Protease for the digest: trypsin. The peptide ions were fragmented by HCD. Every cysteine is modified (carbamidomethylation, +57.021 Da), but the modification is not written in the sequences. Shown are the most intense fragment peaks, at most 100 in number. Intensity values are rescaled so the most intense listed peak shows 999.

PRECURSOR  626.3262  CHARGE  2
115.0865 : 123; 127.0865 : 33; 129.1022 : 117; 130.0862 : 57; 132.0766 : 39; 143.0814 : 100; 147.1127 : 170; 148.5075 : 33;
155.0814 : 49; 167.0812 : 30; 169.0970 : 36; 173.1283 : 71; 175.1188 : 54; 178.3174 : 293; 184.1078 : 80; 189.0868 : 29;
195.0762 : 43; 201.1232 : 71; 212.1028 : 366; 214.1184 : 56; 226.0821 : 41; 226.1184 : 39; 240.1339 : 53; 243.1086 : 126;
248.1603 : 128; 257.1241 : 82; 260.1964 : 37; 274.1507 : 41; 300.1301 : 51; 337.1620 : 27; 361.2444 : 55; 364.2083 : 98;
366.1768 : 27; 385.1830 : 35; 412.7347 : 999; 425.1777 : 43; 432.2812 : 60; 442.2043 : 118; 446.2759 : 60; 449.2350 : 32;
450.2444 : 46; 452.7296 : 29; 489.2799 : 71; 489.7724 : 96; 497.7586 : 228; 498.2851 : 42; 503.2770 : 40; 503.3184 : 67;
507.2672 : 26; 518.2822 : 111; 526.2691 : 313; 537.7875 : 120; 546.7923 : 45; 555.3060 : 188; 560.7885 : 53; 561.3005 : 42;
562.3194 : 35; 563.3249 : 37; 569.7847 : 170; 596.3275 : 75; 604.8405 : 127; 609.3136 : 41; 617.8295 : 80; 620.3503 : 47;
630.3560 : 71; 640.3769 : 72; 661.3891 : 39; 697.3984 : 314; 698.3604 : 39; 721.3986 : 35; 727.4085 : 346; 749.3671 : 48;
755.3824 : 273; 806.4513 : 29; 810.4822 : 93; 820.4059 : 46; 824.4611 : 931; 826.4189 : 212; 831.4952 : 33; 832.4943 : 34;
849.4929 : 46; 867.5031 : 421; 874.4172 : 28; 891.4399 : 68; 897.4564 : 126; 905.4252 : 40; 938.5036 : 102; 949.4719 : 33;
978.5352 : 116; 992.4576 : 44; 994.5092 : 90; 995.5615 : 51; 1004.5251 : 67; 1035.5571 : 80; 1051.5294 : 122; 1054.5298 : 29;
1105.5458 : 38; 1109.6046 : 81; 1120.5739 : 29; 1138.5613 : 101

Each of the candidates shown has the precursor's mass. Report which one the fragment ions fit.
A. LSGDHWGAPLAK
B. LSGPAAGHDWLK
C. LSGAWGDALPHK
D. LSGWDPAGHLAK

Answer: B
Matched b and y ions: 9 for A, 18 for B, 9 for C and 9 for D.

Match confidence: 0.99
Matched peaks:
147.1127,y1 +K
260.1964,y2 +L
446.2759,y3 +W
561.3005,y4 +D
698.3604,y5 +H
755.3824,y6 +G
826.4189,y7 +A
897.4564,y8 +A
449.2350,y8++
994.5092,y9 +P
497.7586,y9++
1051.5294,y10 +G
526.2691,y10++
1138.5613,y11 +S
569.7847,y11++
201.1232,b2 +LS
992.4576,b10
1105.5458,b11 +L
129.1022,y1-H2O
130.0862,y1-NH3
240.1339,b3-H2O
173.1283,a2
226.1184,int. GPA
337.1620,int. AAGH